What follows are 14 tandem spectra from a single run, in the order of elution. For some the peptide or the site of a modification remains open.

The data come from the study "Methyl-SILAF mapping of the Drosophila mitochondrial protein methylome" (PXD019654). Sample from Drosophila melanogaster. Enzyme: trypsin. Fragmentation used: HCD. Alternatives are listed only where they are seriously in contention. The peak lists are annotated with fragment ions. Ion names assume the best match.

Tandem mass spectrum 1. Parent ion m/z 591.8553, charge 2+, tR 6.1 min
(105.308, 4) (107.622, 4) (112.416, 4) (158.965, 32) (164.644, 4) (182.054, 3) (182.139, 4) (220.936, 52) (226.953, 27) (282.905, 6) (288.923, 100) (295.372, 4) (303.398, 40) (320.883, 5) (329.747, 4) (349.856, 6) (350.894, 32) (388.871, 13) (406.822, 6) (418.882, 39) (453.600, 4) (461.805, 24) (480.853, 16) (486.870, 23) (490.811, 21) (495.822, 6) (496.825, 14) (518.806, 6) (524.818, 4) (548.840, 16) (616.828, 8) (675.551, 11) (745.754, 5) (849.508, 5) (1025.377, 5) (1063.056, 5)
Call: no peptide assigned

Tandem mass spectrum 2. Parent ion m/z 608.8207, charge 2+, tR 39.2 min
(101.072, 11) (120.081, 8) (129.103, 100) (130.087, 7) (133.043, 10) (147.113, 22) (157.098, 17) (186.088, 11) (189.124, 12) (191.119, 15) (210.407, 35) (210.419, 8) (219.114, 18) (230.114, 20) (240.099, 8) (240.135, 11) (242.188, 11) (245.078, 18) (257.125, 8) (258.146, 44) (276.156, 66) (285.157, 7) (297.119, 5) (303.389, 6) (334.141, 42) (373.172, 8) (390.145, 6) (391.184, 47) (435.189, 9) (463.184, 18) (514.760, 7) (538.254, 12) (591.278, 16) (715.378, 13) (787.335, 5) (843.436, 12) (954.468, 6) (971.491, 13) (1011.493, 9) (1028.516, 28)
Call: no confident match

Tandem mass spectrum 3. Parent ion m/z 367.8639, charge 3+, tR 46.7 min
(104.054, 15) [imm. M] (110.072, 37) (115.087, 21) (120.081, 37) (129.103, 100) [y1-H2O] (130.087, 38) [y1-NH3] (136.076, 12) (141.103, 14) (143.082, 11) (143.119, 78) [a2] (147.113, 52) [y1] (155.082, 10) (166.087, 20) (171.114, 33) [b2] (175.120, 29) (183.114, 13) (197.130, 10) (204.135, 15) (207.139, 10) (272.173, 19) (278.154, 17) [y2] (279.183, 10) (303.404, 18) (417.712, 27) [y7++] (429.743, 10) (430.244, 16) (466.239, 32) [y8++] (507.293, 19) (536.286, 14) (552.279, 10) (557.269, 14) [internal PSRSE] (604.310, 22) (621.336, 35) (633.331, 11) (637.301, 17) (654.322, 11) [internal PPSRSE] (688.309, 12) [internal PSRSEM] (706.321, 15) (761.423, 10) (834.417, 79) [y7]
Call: VAPPSRSEMK
Probability correct: 0.85
Alternative assignments: none in contention
Chemical formula: C46H80N14O15S

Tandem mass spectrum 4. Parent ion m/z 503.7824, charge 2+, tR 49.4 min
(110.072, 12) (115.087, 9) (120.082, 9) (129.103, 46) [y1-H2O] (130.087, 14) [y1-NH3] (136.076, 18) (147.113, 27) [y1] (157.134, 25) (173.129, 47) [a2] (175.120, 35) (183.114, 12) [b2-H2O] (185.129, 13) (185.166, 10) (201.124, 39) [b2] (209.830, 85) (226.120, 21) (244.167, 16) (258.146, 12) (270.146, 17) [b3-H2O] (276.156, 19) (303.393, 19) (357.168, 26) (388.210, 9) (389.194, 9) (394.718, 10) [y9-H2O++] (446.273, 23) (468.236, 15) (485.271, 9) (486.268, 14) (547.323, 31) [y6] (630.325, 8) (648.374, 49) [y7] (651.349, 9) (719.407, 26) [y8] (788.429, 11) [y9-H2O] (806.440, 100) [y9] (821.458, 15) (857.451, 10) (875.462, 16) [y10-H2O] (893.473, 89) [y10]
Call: LSSATGGSKAK
Probability correct: 0.99
Alternative assignments: none in contention
Chemical formula: C41H75N13O16

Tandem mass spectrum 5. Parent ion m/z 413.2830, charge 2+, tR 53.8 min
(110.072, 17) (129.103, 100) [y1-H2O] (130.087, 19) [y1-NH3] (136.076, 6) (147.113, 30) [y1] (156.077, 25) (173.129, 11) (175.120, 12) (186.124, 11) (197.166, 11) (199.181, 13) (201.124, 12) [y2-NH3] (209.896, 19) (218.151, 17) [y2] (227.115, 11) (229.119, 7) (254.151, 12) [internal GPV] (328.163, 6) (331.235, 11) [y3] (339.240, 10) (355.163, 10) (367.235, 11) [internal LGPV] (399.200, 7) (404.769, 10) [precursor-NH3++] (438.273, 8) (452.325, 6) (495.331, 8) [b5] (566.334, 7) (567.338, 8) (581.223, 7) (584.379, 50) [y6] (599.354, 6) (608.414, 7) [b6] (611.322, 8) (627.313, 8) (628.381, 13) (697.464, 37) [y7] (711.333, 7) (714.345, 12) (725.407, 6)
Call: KLGPVIAK
Probability correct: 0.90
Alternative assignments: none in contention
Chemical formula: C39H72N10O9

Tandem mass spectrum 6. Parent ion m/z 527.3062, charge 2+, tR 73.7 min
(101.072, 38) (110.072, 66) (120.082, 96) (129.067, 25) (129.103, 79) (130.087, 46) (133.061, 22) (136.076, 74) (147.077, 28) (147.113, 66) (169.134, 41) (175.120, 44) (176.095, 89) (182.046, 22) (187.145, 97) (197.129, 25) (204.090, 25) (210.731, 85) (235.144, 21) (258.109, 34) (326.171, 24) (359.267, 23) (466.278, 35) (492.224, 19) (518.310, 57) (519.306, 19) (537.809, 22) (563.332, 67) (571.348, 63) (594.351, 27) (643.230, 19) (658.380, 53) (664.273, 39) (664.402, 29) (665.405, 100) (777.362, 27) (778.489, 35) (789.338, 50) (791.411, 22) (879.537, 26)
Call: unassigned

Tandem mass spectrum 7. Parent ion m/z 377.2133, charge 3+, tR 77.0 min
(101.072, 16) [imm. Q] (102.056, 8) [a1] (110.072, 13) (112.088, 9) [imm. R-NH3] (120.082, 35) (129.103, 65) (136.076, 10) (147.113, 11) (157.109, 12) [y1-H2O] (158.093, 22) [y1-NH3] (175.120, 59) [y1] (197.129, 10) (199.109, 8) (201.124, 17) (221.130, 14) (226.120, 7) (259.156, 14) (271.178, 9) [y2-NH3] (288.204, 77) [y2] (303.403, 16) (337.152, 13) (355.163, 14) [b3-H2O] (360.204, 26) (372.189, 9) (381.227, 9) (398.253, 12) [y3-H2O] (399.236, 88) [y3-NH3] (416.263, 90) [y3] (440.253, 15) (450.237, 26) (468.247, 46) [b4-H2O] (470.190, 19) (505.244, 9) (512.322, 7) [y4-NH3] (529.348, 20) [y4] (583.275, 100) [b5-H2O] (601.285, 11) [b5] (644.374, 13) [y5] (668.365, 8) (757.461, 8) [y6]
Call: EDKIDIQIR
Probability correct: 0.99
Alternative assignments: none in contention
Chemical formula: C48H84N14O17

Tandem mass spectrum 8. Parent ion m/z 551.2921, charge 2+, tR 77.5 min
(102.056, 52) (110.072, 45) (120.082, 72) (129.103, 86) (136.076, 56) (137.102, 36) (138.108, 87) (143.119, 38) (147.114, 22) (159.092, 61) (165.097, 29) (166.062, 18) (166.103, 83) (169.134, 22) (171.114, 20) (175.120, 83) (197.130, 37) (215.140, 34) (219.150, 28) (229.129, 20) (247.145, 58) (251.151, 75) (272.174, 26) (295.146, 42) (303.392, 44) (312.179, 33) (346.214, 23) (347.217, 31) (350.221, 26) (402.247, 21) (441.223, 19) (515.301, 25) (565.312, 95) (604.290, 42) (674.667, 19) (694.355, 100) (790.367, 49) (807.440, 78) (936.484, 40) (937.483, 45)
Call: none found

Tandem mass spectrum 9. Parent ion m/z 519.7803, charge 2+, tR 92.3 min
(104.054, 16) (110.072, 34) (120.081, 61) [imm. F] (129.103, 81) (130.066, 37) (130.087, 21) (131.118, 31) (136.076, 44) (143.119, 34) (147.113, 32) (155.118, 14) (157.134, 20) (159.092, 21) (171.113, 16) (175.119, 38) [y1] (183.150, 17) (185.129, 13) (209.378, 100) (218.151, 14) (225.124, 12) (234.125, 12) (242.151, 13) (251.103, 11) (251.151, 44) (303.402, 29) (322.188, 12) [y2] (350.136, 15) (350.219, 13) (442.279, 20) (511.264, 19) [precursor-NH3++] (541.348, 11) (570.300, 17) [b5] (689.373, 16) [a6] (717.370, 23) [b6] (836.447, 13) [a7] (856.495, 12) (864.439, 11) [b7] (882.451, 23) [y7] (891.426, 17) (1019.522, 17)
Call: RGIENFFR
Probability correct: 0.75
Alternative assignments: none in contention

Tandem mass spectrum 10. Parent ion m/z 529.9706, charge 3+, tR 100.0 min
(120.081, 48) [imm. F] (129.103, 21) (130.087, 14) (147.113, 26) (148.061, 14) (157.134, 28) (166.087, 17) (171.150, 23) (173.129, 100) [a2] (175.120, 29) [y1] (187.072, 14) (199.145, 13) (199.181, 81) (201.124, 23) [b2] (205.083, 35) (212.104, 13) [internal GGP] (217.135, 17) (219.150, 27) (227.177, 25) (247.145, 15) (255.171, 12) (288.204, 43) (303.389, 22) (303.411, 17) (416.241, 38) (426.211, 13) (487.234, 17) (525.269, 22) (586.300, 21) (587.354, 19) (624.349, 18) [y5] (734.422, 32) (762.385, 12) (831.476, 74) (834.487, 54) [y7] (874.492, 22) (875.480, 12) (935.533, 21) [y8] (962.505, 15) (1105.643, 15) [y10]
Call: SLGGPAGLTPISFSKR
Probability correct: 0.90
Alternative assignments: none in contention
Chemical formula: C71H118N20O21

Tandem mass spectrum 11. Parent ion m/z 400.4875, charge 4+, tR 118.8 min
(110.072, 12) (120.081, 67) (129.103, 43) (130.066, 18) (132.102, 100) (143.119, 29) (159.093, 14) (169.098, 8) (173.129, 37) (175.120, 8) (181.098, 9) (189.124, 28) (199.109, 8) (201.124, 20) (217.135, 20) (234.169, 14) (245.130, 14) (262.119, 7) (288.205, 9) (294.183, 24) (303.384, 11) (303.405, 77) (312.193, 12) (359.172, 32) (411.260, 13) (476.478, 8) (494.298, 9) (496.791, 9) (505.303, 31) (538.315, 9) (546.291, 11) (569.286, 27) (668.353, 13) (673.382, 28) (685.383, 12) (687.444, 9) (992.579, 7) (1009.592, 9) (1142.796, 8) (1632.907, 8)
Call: not identified

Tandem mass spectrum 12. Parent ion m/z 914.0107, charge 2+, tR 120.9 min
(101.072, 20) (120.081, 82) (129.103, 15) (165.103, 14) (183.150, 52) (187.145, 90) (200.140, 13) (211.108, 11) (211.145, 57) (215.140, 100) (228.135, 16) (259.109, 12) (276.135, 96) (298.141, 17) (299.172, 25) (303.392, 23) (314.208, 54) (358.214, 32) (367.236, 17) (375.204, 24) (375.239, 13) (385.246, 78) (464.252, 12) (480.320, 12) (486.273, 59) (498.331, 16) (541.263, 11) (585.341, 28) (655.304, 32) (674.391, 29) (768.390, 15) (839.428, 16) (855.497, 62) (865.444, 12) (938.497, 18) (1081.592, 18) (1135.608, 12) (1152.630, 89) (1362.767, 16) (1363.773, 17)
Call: none found

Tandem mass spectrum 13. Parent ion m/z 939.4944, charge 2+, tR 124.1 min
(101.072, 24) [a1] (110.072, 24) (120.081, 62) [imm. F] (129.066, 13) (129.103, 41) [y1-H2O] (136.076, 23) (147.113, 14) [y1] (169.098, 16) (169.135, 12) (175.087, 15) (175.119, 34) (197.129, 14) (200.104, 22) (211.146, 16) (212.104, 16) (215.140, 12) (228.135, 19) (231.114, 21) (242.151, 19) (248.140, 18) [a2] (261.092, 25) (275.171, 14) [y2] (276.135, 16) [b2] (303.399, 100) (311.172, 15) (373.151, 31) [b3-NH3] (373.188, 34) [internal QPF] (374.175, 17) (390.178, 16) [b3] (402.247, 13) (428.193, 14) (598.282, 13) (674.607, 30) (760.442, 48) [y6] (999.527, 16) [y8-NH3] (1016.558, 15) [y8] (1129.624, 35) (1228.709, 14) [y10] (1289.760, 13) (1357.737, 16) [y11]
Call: QFNMEVIQQPFQLQK
Probability correct: 0.90
Alternative assignments: none in contention
Chemical formula: C85H132N22O24S

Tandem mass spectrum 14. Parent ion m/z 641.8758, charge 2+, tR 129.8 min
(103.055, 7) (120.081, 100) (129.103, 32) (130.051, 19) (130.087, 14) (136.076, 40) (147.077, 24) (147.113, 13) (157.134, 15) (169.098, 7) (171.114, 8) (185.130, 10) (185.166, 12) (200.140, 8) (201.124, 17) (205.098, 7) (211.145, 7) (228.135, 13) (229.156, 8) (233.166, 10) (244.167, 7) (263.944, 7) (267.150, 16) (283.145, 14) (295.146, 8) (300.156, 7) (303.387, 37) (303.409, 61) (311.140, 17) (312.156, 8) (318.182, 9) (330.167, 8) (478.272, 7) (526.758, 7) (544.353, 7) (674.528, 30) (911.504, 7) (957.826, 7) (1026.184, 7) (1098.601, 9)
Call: no reliable match